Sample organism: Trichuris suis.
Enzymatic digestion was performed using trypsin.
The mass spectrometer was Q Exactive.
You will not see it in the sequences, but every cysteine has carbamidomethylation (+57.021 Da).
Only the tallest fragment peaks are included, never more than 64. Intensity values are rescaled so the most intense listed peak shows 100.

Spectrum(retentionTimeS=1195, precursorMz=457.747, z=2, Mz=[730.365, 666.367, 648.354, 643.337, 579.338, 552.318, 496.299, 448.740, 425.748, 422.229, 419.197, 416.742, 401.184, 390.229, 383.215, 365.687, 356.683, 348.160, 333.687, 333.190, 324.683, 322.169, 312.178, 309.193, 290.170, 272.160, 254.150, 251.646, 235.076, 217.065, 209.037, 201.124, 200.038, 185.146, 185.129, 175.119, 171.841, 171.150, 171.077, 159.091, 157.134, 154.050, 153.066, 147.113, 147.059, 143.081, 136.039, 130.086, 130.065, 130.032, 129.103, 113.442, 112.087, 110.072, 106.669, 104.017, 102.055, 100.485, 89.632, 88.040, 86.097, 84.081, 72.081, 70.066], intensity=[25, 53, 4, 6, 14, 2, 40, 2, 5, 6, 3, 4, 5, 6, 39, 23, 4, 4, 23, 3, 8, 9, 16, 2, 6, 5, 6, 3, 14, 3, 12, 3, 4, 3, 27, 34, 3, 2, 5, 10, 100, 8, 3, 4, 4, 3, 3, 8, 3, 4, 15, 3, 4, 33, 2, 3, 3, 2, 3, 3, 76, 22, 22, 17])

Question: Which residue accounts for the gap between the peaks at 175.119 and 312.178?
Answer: The gap equals 137.059 and corresponds to histidine (H), which has a residue mass of 137.059.

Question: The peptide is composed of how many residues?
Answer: The peptide has 8 residues.

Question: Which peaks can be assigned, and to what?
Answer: 175.119 -> y_1+ | 312.178 -> y_2+ | 383.215 -> y_3+ | 496.299 -> y_4+ | 643.337 -> y_5+ | 322.169 -> y_5++ | 730.365 -> y_6+ | 365.687 -> y_6++ | 422.229 -> y_7++ | 185.129 -> b_2+ | 272.160 -> b_3+ | 419.197 -> b_4+ | 579.338 -> y_5-CH4SO+ | 290.170 -> y_5-CH4SO++ | 666.367 -> y_6-CH4SO+ | 333.687 -> y_6-CH4SO++ | 356.683 -> y_6-H2O++ | 390.229 -> y_7-CH4SO++ | 254.150 -> b_3-H2O+ | 401.184 -> b_4-H2O+ | 157.134 -> a_2+ | 425.748 -> parent-CH4SO++ | 448.740 -> parent-H2O++ | 201.124 -> int(LS) | 217.065 -> int(SM[+15.9949]-H2O) | 235.076 -> int(SM[+15.9949]) | 348.160 -> int(LSM[+15.9949]) | 86.097 -> Imm-L/I | 110.072 -> Imm-H | 112.087 -> Imm-R-NH3

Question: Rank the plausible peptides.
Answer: ALSM[+15.9949]IAHR (prob. 99%)

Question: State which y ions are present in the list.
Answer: y1, y2, y3, y4, y5, y6 and y7.

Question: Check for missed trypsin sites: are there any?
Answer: None were missed.

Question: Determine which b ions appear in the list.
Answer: b2, b3 and b4.

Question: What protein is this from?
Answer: Malate dehydrogenase (M513_08209, A0A085N797), residues 164 to 171 (other genes whose proteins hold it: 1).